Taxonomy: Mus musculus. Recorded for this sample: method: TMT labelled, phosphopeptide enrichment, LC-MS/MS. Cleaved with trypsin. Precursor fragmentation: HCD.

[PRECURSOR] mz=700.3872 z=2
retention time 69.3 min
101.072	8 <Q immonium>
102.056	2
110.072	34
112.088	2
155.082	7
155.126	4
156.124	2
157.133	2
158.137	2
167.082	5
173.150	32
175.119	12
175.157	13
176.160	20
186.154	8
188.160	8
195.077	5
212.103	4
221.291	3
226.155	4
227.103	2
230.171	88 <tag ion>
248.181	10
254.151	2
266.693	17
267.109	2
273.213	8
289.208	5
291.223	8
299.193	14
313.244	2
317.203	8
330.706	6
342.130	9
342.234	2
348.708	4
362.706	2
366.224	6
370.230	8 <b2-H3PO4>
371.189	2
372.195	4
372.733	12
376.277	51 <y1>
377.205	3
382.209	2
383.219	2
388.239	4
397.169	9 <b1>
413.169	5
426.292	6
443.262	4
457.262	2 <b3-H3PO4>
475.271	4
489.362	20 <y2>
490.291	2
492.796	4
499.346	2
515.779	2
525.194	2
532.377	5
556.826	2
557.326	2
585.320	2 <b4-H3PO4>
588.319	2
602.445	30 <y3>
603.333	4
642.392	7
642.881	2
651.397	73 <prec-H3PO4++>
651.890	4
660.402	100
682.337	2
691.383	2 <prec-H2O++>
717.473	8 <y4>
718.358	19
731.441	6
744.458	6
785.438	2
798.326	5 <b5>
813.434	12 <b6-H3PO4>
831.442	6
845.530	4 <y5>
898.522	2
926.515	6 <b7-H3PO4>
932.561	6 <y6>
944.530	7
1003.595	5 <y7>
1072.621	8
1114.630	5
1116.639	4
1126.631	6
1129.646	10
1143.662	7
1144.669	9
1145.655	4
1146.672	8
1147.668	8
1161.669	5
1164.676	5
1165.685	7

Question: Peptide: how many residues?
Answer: Residue count: 8.

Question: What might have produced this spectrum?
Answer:
1) [TMT6plex]-S[Phospho]ASQDLIK[TMT6plex] [near certain, 98%]

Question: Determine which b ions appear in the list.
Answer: b1 and b5.

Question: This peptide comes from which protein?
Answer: LIM and calponin homology domains-containing protein 1 (Limch1, Q3UH68), residues 377 to 384.

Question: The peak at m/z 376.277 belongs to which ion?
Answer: At m/z 376.277: y1, corresponding to the last residue (K), charge 1+.